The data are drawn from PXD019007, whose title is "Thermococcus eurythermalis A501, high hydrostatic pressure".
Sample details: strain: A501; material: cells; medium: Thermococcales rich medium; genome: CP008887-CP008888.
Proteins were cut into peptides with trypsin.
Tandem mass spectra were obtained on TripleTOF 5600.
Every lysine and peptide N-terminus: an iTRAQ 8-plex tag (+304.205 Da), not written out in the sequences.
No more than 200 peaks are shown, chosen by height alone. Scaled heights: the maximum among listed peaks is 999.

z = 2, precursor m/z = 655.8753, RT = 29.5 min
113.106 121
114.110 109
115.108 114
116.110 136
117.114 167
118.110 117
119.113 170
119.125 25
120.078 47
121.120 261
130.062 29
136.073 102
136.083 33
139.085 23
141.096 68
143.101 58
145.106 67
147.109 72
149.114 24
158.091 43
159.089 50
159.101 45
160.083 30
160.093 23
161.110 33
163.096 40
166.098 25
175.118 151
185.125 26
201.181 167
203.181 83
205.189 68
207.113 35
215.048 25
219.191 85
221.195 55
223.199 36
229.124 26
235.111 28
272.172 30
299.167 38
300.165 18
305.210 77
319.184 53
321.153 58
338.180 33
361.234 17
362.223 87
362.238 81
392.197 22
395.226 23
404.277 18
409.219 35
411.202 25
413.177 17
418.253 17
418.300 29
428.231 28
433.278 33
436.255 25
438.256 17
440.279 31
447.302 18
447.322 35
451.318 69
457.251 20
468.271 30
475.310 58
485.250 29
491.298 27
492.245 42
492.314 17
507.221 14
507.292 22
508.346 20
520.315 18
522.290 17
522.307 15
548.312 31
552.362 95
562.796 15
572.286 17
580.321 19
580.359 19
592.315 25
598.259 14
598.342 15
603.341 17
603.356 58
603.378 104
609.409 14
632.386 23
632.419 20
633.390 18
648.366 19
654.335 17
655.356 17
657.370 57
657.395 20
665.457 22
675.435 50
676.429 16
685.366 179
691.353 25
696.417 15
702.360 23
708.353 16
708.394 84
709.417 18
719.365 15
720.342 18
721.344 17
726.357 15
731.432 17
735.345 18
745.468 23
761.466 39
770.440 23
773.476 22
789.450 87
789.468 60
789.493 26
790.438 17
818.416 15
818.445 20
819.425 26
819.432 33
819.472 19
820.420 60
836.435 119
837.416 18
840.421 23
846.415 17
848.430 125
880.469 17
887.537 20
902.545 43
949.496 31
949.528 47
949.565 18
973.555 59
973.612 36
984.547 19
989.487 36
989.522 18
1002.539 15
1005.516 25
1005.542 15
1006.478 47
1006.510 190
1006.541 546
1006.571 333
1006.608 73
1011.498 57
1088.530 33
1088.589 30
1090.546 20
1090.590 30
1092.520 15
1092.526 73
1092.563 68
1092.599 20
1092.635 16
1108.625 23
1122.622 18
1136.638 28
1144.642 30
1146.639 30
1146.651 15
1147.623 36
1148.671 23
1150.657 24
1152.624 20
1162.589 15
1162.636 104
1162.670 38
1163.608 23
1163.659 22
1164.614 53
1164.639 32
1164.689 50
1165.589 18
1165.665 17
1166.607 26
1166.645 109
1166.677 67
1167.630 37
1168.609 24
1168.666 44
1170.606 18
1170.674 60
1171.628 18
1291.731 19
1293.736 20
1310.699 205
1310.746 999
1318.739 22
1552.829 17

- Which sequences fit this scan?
  - GIQWIAYR	confident, 99%

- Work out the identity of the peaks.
  1310.746 p; 121.120 reporter; 119.113 reporter; 117.114 reporter; 175.118 y(1); 116.110 reporter; 113.106 reporter; 836.435 y(6); 118.110 reporter; 115.108 reporter; 114.110 reporter; 603.378 b(3); 136.073 imm(Y); 789.450 b(4); 708.394 y(5); 362.238 b(1); 305.210 tag ion; 321.153 y(2)-NH3; 475.310 b(2); 159.089 imm(W); 949.528 y(7); 902.545 b(5); 158.091 y(1)-NH3; 409.219 y(3); 447.322 a(2); 338.180 y(2); 1136.638 b(7); 819.425 y(6)-NH3; 691.353 y(5)-NH3; 392.197 y(3)-NH3; 522.307 y(4)

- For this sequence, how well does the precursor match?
  That is an error of -6.8 ppm, since the calculated m/z is 655.8798.

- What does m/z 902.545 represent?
  The peak at m/z 902.545 comes from b(5), that is, the first 5 residues (GIQWI), charge 1+.

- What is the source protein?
  NADH dehydrogenase (TEU_02010, A0A097QRV8), residues 48 to 55.